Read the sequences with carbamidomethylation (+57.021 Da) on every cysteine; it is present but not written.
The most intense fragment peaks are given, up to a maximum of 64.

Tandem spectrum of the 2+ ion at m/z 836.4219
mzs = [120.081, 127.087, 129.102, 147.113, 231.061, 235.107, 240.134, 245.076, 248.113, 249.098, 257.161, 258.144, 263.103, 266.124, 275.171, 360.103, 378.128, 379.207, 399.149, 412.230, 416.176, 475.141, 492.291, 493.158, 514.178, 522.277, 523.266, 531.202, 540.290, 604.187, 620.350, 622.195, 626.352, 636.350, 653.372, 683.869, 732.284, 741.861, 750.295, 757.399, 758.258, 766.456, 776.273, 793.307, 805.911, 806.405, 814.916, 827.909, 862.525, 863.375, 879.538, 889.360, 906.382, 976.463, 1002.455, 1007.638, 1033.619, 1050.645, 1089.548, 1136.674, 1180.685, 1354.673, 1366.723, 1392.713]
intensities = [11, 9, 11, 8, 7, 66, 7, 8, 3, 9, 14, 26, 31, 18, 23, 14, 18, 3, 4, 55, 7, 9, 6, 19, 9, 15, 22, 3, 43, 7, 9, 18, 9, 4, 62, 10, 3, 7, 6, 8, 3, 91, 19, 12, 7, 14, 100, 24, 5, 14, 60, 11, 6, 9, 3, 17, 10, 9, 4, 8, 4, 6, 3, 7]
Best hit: DFDDEK[+43.0058]ILIQHQK
Confidence: 65%
Could also be: [+43.0058]-DFDDEKILIQHQK - 35%
Localization is not certain.
Protein: BUB3-interacting and GLEBS motif-containing protein ZNF207 (ZNF207, O43670) | Location: 19-31 | Protein's organism: Homo sapiens | Measured neutral mass: 1670.829 Da
Peak assignments (top candidate): 766.456: y6, 235.107: a2, 653.372: y5, 879.538: y7, 412.230: y3, 540.290: y4, 263.103: b2, 258.144: y2-NH3, 827.909: prec-NH3^2, 275.171: y2, 523.266: y4-NH3, 776.273: b6-NH3, 493.158: b4, 622.195: b5, 378.128: b3, 266.124: QH internal, 522.277: y4-H2O, 257.161: y2-H2O, 360.103: DDE internal, 793.307: b6, 129.102: y1-H2O, 120.081: imm F, 889.360: b7-NH3, 1033.619: y8-NH3, 475.141: b4-H2O, 1050.645: y8, 147.113: y1, 245.076: DE internal, 416.176: DEK[+43.0058] internal, 1392.713: y11-NH3, 604.187: b5-H2O, 231.061: DD internal, 906.382: b7, 492.291: LIQH internal, 862.525: y7-NH3, 636.350: y5-NH3, 379.207: IQH internal, 531.202: DDEK[+43.0058] internal, 1002.455: b8-NH3

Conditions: The sample comes from Homo sapiens. Proteolytic enzyme: trypsin. The method of fragmentation was HCD.